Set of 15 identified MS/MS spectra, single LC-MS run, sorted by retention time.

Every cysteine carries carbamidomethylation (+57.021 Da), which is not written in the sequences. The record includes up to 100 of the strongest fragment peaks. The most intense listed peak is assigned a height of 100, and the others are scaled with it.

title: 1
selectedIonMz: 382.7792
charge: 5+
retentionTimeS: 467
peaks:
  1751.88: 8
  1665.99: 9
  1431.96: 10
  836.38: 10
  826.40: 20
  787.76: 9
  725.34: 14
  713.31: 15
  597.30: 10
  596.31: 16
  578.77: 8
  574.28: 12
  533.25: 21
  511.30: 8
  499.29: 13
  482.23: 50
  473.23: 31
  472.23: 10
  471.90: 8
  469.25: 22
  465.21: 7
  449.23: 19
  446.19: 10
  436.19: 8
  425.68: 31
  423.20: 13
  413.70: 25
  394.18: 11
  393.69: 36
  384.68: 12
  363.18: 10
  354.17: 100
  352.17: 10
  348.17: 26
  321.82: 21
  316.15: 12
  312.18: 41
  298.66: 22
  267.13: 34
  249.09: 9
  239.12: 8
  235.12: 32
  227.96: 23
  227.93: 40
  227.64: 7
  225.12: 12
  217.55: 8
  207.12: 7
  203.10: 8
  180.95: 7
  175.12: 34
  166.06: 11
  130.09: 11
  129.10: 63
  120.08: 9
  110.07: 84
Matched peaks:
mz,ion
110.07,imm H
120.08,imm F
175.12,y1
207.12,int. PH-CO
225.12,y3^2
235.12,int. PH
249.09,a2
298.66,y4^2
312.18,y2
321.82,y7^3
354.17,y8^3
363.18,y5^2
413.70,y6^2
425.68,b7^2
446.19,int. DKSD
449.23,y3
465.21,b8-H2O^2
473.23,y7-H2O^2
482.23,y7^2
596.31,y4
725.34,y5
826.40,y6
Top hit: M[+15.9949]EKDKSDPHTEFHHR
Confidence: 99%
Alternative assignments: -
Molecular formula: C80H120N26O27S

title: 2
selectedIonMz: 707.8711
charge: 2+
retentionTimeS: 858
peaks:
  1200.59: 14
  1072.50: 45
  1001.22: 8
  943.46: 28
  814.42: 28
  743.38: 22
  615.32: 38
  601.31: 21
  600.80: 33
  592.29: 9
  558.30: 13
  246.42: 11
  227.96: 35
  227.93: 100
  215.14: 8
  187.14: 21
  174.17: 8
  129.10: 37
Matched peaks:
mz,ion
187.14,a2
215.14,b2
558.30,y6
592.29,y12-NH3^2
600.80,y12^2
601.31,b5
615.32,y7
743.38,y8
814.42,y9
943.46,y10
1072.50,y11
1200.59,y12
Top hit: TLKEEAQGPGAASR
Confidence: 99%
Alternative assignments: -
Molecular formula: C58H99N19O22; Source protein: Sarcosine dehydrogenase, mitochondrial (SARDH, A0A0P6JXI3)

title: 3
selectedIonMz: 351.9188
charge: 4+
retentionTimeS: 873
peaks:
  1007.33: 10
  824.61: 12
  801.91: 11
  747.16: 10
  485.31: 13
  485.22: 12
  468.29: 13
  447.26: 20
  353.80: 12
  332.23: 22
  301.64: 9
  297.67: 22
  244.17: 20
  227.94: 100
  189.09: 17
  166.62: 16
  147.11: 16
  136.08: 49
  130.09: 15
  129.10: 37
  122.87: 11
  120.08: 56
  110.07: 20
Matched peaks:
mz,ion
120.08,imm F
129.10,y1-H2O
130.09,y1-NH3
136.08,imm Y
147.11,y1
166.62,y3^2
297.67,y5^2
332.23,y3
447.26,y4
Top hit: M[+15.9949]KENYEFDGKK
Confidence: 90%
Alternative assignments: -
Molecular formula: C61H93N15O21S; Source protein: long-chain-fatty-acid--CoA ligase (Slc27a2, A0AAX6NRP6)

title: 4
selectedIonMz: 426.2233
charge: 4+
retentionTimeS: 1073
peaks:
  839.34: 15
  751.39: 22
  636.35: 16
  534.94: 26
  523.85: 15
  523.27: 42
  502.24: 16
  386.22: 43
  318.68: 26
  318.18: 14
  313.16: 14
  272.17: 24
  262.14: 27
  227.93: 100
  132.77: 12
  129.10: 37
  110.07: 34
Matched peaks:
mz,ion
110.07,imm H
262.14,y4^2
272.17,y2
318.68,y5^2
386.22,y3
523.27,y4
534.94,y13^3
636.35,y5
751.39,y6
Top hit: VKEHQESLDIHNPR
Confidence: 90%
Alternative assignments: -
Molecular formula: C72H116N24O24; Source protein: unspecific monooxygenase (LOC101708592, G5B2T0)

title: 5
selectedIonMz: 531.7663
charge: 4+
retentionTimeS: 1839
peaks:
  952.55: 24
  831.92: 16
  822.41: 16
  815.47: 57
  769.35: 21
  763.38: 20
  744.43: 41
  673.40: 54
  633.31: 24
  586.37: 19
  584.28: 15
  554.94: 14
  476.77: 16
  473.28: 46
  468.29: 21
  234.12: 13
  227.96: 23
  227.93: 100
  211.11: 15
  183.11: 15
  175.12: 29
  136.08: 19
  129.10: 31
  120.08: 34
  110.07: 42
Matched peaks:
mz,ion
110.07,imm H
120.08,imm F
136.08,imm Y
175.12,y1
211.11,b2-NH3
473.28,y4
476.77,y9^2
554.94,y15^3
586.37,y5
673.40,y6
744.43,y7
763.38,y14^2
815.47,y8
831.92,y15^2
952.55,y9
Top hit: LNFSHGSHEYHAASIANIR
Confidence: 99%
Alternative assignments: -
Molecular formula: C93H138N30O28; Source protein: Pyruvate kinase (Pklr, A0AAX6SAD4)

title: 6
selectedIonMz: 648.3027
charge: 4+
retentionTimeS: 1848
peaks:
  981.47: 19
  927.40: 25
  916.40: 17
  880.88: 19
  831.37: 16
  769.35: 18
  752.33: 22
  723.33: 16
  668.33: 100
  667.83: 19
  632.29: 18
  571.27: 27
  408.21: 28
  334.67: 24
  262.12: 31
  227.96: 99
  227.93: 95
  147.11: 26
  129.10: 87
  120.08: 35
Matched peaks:
mz,ion
120.08,imm F
129.10,y1-H2O
147.11,y1
262.12,int. FN
334.67,y6^2
408.21,y4
571.27,y5
667.83,y12^2
668.33,y6
723.33,y13-NH3^2
927.40,y16^2
981.47,b8
Top hit: KFNFSLEDM[+15.9949]QHSKGQEPYSSSK
Confidence: 90%
Alternative assignments: -
Molecular formula: C112H168N30O39S

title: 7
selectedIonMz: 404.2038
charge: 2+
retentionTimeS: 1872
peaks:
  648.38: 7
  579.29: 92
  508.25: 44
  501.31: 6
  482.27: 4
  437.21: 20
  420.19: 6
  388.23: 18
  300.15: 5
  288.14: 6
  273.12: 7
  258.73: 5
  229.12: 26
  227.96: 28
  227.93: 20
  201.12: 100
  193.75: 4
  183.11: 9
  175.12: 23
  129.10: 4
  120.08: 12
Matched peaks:
mz,ion
120.08,imm F
175.12,y1
201.12,a2
229.12,b2
273.12,y2-NH3
300.15,b3
420.19,y3-NH3
437.21,y3
508.25,y4
579.29,y5
Top hit: DLAAFDR
Confidence: 98%
Alternative assignments: -
Molecular formula: C35H54N10O12; Source protein: Leukotriene A(4) hydrolase (LTA4H, G5C0S8)

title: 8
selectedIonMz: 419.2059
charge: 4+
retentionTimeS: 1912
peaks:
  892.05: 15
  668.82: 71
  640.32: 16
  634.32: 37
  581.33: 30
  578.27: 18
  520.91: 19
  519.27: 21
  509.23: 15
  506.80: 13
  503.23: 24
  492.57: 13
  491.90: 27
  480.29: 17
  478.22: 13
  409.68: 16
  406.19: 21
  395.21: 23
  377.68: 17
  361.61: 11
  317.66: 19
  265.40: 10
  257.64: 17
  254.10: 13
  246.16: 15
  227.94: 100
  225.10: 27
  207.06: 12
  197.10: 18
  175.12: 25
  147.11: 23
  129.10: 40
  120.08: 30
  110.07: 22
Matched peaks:
mz,ion
110.07,imm H
120.08,imm F
175.12,y1
246.16,y2
395.21,b4
406.19,y3
491.90,y12^3
519.27,y4
520.91,y13^3
578.27,b10^2
640.32,y10^2
668.82,y11^2
Top hit: ISHGFNMRPDLCAR
Confidence: 99%
Alternative assignments: -
Molecular formula: C70H112N24O20S2

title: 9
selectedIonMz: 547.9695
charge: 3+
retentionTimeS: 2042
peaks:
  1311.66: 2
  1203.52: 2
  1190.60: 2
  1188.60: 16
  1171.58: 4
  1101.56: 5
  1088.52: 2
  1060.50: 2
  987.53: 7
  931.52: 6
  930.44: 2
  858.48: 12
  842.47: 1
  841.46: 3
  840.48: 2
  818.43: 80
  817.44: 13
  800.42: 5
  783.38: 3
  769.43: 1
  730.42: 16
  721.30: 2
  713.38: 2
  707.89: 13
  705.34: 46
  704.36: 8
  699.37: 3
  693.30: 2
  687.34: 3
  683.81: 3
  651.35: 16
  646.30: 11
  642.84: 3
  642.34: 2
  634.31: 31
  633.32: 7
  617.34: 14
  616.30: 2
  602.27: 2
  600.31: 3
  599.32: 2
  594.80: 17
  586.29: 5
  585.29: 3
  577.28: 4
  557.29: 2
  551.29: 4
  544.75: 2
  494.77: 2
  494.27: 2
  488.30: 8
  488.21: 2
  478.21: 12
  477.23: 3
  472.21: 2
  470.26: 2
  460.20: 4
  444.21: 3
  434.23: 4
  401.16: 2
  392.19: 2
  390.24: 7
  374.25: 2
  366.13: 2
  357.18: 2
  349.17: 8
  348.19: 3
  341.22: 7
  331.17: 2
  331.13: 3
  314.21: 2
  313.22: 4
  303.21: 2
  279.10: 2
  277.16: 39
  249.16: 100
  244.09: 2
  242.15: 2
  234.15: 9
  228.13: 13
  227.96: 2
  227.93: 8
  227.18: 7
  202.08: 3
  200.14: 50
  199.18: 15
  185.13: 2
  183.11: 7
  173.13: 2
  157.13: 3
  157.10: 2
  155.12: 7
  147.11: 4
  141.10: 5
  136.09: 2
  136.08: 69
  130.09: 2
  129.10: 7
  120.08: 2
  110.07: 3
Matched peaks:
mz,ion
129.10,y1-H2O
130.09,y1-NH3
147.11,y1
200.14,a2
228.13,b2
303.21,y2
313.22,a3
314.21,int. LLS
331.13,int. SNE
341.22,b3
357.18,int. LEN
374.25,y3
444.21,int. LSNE
488.30,y4
494.27,y8^2
494.77,y8^2 M+1
551.29,y9^2
586.29,y10-NH3^2
594.80,y10^2
599.32,y5-H2O
600.31,y5-NH3
617.34,y5
642.34,y11-H2O^2
642.84,y11-NH3^2
651.35,y11^2
699.37,y12-NH3^2
707.89,y12^2
730.42,y6
840.48,y7-H2O
841.46,y7-NH3
858.48,y7
987.53,y8
1101.56,y9
1171.58,y10-NH3
1188.60,y10
Top hit: NILLSNEQLENARK
Confidence: 99%
Alternative assignments: -
Molecular formula: C69H120N22O24; Source protein: Sidoreflexin (Sfxn1, G5BPY0)
Likely interfering peptide: YIYDSAFHPDTGEK/3 at m/z 548.25, with b2 277.16, y4 434.23, y6 646.30, y8 930.44, y11 1203.52

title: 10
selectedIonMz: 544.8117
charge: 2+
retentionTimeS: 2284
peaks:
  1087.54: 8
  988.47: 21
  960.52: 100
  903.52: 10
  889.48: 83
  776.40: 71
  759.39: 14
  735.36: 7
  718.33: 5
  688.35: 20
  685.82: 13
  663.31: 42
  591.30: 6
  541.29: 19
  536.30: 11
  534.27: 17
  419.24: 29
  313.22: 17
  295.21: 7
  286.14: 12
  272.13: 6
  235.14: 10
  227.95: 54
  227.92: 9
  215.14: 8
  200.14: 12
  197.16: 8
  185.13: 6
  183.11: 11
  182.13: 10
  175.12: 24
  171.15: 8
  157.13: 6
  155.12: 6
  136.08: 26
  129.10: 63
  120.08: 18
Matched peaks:
mz,ion
157.13,int. AI-CO
175.12,y1
182.13,b2-H2O
183.11,b2-NH3
185.13,int. AI
200.14,b2
295.21,b3-H2O
313.22,b3
419.24,y3
534.27,y4
536.30,precursor-NH3^2
663.31,y5
776.40,y6
889.48,y7
960.52,y8
Top hit: KAILEDMIR
Confidence: 99%
Alternative assignments: -
Molecular formula: C47H85N13O14S
Likely interfering peptide: LGDVYVNDAFGTAHR/3 at m/z 545.60, with b3 286.14, y5 541.29, y6 688.35, y7 759.39, y9 988.47

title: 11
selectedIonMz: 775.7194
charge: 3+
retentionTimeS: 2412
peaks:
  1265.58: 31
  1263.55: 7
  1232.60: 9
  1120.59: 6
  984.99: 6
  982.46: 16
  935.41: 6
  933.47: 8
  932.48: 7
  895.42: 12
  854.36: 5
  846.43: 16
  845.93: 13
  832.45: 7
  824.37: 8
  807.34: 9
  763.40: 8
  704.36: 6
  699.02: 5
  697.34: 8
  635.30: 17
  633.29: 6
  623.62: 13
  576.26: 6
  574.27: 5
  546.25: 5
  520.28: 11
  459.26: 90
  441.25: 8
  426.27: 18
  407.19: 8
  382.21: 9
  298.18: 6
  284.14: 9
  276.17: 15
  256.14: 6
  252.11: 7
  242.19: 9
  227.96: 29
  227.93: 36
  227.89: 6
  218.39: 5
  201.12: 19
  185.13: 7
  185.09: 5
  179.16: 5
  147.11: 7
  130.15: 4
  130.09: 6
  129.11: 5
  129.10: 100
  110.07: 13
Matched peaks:
mz,ion
129.10,y1-H2O
130.09,y1-NH3
147.11,y1
185.09,int. PS
201.12,a2
242.19,int. IK
256.14,int. PW-CO
284.14,int. PW
298.18,int. PSL
407.19,int. KYD
426.27,int. PSLK
441.25,y5-H2O
459.26,y5
520.28,b4
576.26,y11-NH3^2
633.29,y12^2
635.30,b5
697.34,y13^2
807.34,y8-NH3
824.37,y8
845.93,y16^2
846.43,y16^2 M+1
895.42,y9
932.48,b8
982.46,y10
984.99,y18^2
1265.58,y12
Top hit: DIKYDPSLKPWSASYDPGSAK
Confidence: 99%
Alternative assignments: -
Molecular formula: C106H157N25O34

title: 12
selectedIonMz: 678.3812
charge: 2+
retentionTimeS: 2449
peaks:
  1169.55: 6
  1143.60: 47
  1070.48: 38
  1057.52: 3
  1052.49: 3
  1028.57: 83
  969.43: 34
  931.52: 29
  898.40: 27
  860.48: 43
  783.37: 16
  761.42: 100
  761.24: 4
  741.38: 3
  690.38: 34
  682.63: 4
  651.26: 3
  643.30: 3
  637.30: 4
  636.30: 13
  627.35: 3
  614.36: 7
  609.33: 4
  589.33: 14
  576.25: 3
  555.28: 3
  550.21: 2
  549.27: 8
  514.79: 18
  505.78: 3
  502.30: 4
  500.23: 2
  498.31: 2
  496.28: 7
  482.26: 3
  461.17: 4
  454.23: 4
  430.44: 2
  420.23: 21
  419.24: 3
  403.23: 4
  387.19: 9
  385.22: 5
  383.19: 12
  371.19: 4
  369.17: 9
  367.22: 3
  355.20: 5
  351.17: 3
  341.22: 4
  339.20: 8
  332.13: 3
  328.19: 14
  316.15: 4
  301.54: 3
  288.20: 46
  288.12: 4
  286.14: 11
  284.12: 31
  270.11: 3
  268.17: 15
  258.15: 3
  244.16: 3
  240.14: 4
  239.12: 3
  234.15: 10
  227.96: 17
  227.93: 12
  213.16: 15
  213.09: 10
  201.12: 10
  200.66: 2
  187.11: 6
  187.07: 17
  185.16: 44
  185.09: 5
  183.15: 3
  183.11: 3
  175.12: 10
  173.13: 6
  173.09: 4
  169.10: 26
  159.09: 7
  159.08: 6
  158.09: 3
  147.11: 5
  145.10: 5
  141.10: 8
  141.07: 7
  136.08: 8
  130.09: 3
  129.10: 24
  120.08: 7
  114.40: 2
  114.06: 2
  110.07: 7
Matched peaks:
mz,ion
141.10,int. PA-CO
145.10,int. AT-CO
158.09,y1-NH3
169.10,int. PA
173.09,int. AT
175.12,y1
185.09,int. DP-CO
185.16,a2
187.11,int. SV
213.09,int. DP
213.16,b2
268.17,int. PAV
284.12,int. DPA
288.20,y2
328.19,b3
339.20,int. PAVA
383.19,int. DPAV
385.22,y3-H2O
403.23,y3
496.28,b5
502.30,y4
505.78,y10-H2O^2
514.79,y10^2
589.33,y5
690.38,y6
761.42,y7
860.48,y8
931.52,y9
1028.57,y10
1143.60,y11
Top hit: VIDPAVATSVDLR
Confidence: 99%
Alternative assignments: -
Molecular formula: C59H102N16O20

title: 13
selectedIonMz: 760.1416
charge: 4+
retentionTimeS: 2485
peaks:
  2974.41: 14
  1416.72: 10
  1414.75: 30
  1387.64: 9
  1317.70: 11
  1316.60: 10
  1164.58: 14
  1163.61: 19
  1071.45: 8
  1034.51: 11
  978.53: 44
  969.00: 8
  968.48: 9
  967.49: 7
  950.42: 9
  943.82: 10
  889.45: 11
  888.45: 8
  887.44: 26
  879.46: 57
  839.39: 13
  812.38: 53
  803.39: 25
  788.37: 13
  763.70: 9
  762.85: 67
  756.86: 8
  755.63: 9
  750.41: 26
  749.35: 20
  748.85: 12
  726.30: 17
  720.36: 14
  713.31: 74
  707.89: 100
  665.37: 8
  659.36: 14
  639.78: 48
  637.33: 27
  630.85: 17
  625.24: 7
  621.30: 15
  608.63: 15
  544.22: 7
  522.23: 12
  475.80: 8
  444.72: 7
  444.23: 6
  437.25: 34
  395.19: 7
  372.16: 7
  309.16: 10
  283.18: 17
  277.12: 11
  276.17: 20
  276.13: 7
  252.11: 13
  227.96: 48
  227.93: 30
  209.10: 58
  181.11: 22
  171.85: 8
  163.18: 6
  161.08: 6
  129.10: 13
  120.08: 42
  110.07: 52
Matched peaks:
mz,ion
110.07,imm H
120.08,imm F
181.11,a2
209.10,b2
283.18,int. PGK
309.16,int. PGPG
372.16,b3
437.25,int. PGPGK
544.22,b5
630.85,y11^2
637.33,y5
639.78,b11^2
659.36,y12^2
707.89,y13^2
713.31,b12^2
720.36,b20^3
750.41,y6
755.63,precursor-H2O^4
762.85,b13^2
803.39,b14-H2O^2
812.38,b14^2
879.46,y7
889.45,y24^3
943.82,y25^3
967.49,y26^3
978.53,y8
1317.70,y12
1414.75,y13
Top hit: HAYGDQYRATDFVVPGPGKVEITYTPR
Confidence: 90%
Alternative assignments: -
Molecular formula: C138H205N37O41; Source protein: Isocitrate dehydrogenase [NADP] (IDH1, G5B6E8)
Likely interfering peptide: IRENM[+15.9949]QVFEFQLTSEDM[+15.9949]K/3 at m/z 759.69, with y6 726.30, b6 788.37, y7 839.39, b7 887.44, b8 1034.51

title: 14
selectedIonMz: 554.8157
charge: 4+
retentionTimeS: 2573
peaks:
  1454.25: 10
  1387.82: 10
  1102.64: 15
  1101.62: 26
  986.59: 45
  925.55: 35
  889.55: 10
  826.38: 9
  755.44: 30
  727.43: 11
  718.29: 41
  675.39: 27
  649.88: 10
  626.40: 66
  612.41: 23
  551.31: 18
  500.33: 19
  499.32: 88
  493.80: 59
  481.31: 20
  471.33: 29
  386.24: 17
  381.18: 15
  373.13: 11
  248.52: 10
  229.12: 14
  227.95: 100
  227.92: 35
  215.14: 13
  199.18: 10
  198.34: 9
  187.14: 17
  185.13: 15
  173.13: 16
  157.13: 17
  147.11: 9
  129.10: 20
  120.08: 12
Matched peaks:
mz,ion
129.10,y1-H2O
147.11,y1
386.24,b4
471.33,a5
481.31,b5-H2O
493.80,y9^2
499.32,b5
551.31,y10^2
612.41,b6
649.88,y12-NH3^2
727.43,b7
986.59,y9
1101.62,y10
Top hit: KGSLLIDSSTIDPTISKELAK
Confidence: 90%
Alternative assignments: -
Molecular formula: C97H170N24O34

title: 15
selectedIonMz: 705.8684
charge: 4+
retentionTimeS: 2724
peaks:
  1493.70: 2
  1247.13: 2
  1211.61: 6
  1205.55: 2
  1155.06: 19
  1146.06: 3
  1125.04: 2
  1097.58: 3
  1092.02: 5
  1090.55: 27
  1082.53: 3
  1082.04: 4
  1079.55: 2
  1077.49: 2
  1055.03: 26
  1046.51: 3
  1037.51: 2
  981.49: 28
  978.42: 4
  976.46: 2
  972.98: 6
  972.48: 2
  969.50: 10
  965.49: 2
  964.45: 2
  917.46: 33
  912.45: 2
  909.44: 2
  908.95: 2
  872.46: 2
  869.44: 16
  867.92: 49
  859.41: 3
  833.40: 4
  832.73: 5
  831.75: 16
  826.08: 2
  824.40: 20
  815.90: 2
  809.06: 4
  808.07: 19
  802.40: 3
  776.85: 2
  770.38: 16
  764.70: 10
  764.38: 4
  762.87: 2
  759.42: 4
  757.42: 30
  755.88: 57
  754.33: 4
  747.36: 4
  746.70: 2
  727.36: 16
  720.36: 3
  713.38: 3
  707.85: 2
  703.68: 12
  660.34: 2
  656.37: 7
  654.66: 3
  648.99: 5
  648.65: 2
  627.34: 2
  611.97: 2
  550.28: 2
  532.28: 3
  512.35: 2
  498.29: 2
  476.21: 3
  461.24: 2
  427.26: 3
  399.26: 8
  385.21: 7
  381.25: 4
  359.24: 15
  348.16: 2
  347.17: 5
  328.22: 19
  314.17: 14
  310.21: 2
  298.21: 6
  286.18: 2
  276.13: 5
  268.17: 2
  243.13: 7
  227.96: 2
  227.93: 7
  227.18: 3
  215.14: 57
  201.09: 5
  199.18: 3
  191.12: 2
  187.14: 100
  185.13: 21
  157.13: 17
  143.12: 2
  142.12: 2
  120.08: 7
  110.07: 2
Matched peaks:
mz,ion
110.07,imm H
120.08,imm F
157.13,int. LA-CO
185.13,int. LA
187.14,a2
199.18,int. LL-CO
201.09,int. EA
215.14,b2
227.18,int. LL
243.13,int. LE
276.13,int. FQ
298.21,int. LLA
310.21,b3-H2O
314.17,int. ALE
328.22,b3
347.17,int. AFQ
359.24,y3
381.25,b4-H2O
385.21,int. ALEA
399.26,b4
427.26,int. LALE
461.24,int. LEAF
476.21,int. EAFQ
512.35,b5
611.97,y16^3
627.34,y11^2
654.66,y17^3
656.37,y6
703.68,y18^3
727.36,y19^3
747.36,y13-NH3^2
754.33,int. PCRQPD
755.88,y13^2
757.42,y7
770.38,y20^3
808.07,y21^3
815.90,y14-NH3^2
824.40,y14^2
831.75,y22^3
859.41,y15-NH3^2
867.92,y15^2
869.44,y23^3
917.46,y16^2
969.50,y9
972.48,y17-H2O^2
972.98,y17-NH3^2
981.49,y17^2
1046.51,y18-NH3^2
1055.03,y18^2
1079.55,y10-H2O
1090.55,y19^2
1146.06,y20-H2O^2
1155.06,y20^2
1211.61,y21^2
1247.13,y22^2
Top hit: TLLALEAFQVSHPCRQPDTPAELRA
Confidence: 99%
Alternative assignments: -
Molecular formula: C123H198N36O38S

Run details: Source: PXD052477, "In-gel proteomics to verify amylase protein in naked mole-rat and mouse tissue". The study covers Mus musculus and Heterocephalus glaber. Tissue homogenized in RIPA, SDS-PAGE, gel bands (22-65 kDa) excised, reduced, alkylated, trypsin digested, StageTip cleanup; nanoLC C18 on Orbitrap Exploris 480 with FAIMS (-40/-60 V), DDA top 12. Sample conditions: extract: in-gel tryptic digest. For digestion, trypsin was used. The measurements used Orbitrap Exploris 480 as the mass spectrometer and HCD for fragmentation.